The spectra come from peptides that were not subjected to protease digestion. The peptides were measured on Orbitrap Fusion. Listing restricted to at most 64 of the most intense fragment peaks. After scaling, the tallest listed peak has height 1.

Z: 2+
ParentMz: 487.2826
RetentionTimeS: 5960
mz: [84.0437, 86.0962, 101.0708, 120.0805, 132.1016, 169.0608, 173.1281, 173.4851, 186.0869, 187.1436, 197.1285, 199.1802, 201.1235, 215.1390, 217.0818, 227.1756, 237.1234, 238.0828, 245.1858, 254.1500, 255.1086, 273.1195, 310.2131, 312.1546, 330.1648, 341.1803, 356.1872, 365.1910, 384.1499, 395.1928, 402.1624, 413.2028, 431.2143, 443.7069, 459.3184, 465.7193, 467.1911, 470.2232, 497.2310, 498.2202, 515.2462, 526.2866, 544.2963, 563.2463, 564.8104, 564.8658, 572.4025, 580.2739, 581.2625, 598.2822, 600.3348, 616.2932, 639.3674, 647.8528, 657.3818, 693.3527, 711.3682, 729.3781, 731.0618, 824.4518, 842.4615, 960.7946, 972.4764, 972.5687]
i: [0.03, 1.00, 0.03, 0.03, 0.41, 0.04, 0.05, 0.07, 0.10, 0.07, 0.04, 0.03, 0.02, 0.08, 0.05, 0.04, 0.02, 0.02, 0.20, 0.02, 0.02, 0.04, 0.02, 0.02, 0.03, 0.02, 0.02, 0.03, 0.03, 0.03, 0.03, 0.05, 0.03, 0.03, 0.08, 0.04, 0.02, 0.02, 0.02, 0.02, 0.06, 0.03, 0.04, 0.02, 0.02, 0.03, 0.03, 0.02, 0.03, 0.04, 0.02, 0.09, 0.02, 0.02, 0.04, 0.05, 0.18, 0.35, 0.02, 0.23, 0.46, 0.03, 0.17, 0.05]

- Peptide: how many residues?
  It has 9 residues.

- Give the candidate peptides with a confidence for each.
  1. GQSELTLLL	almost certain

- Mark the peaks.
  86.0962 is L/I immonium | 842.4615 is b8+ | 132.1016 is y1+ | 729.3781 is b7+ | 824.4518 is b8-H2O+ | 245.1858 is y2+ | 711.3682 is b7-H2O+ | 186.0869 is b2+ | 616.2932 is b6+ | 459.3184 is y4+ | 215.1390 is int. LT | 187.1436 is int. LT-CO | 515.2462 is b5+ | 217.0818 is int. SE | 598.2822 is b6-H2O+ | 273.1195 is b3+ | 227.1756 is y2-H2O+ | 197.1285 is int. LT-H2O | 169.0608 is b2-NH3+ | 84.0437 is E-H2O immonium | 101.0708 is Q immonium | 572.4025 is y5+ | 384.1499 is b4-H2O+ | 431.2143 is int. SELT | 402.1624 is b4+ | 330.1648 is int. SEL | 312.1546 is int. SEL-H2O | 497.2310 is b5-H2O+ | 255.1086 is b3-H2O+ | 498.2202 is b5-NH3+

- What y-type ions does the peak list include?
  y1, y2, y4 and y5.

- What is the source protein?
  eIF5-mimic protein 2 (BZW1, Q7L1Q6), residues 335 to 343.